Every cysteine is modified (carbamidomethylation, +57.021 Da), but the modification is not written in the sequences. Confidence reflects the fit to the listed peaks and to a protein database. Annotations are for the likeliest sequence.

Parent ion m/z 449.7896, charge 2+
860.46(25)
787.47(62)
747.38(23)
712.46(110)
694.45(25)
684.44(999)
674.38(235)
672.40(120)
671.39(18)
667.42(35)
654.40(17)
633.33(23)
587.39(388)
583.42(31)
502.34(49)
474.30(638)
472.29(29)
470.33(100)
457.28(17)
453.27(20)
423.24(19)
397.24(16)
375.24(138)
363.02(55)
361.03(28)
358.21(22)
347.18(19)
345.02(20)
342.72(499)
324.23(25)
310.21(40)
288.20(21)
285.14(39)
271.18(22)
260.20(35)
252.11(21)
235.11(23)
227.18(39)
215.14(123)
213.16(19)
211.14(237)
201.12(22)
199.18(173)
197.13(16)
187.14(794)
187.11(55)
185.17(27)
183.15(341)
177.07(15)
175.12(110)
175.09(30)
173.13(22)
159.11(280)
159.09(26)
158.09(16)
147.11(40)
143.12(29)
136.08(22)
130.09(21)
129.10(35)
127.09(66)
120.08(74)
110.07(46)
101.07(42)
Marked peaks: 175.12 [y1], 288.20 [y2], 375.24 [y3], 474.30 [y4], 587.39 [y5], 684.44 [y6], 342.72 [y6 2+], 215.14 [b2], 158.09 [y1-NH3], 271.18 [y2-NH3], 358.21 [y3-NH3], 457.28 [y4-NH3], 667.42 [y6-NH3], 197.13 [b2-H2O], 187.14 [a2], 173.13 [int. SL-CO], 183.15 [int. LP-CO], 185.17 [int. LV-CO], 201.12 [int. SL], 211.14 [int. LP], 213.16 [int. LV], 310.21 [int. PLV], 324.23 [int. LPL], 397.24 [int. PLVS]
Rank 1: TLPLVSLR, confident
Molecular formula: C41H75N11O11; Precursor error: -0.1 ppm; Matched intensity: 68%; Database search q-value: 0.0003; Taxon: Vibrio cholerae; Residues whose order the peaks leave open: T1-L2

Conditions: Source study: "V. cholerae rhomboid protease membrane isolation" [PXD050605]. Source organism: Vibrio cholerae O1 biovar El Tor str. N16961. Sample details: strain: N16961; material: membrane fraction; fraction: gel band 10. The protease used was trypsin. MS instrument: Orbitrap Fusion Lumos.